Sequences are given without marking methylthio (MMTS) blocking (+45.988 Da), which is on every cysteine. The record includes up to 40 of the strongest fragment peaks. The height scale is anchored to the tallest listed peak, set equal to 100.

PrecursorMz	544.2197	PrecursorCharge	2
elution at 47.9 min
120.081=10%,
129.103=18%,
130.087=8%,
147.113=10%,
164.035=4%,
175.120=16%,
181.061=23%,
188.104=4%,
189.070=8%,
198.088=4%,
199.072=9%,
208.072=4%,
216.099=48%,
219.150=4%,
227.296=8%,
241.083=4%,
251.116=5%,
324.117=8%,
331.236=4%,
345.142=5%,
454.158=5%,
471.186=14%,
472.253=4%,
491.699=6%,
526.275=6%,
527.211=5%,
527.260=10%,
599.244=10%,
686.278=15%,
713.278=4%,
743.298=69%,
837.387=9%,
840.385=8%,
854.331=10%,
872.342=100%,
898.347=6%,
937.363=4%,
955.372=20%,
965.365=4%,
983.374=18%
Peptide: SQEGSQFCR
P(correct): 0.99
Could also be: n/a
Molecular formula: C42H66N14O16S2
Bonds covered: 7 of 8
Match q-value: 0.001
Order taken from the database: S1-Q2
Peak assignments:
ion	m/z
y7	872.342
y6	743.298
b2	216.099
y8-NH3	983.374
y1	175.120
y5	686.278
y3	471.186
y4	599.244
imm F	120.081
y7-H2O	854.331
b2-NH3	199.072
y2	324.117
y8-H2O(2+)	491.699
b3	345.142
y3-NH3	454.158
a2	188.104
b2-H2O	198.088

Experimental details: The sample was taken from Arabidopsis thaliana. Recorded for this sample: strain: Col-0; material: seedlings, 7-day-old; extract: streptavidin pull-down of biotinylated proteins, on-bead trypsin digest. The peptides come from proteins digested with trypsin. These are HCD spectra acquired on Orbitrap Exploris 480.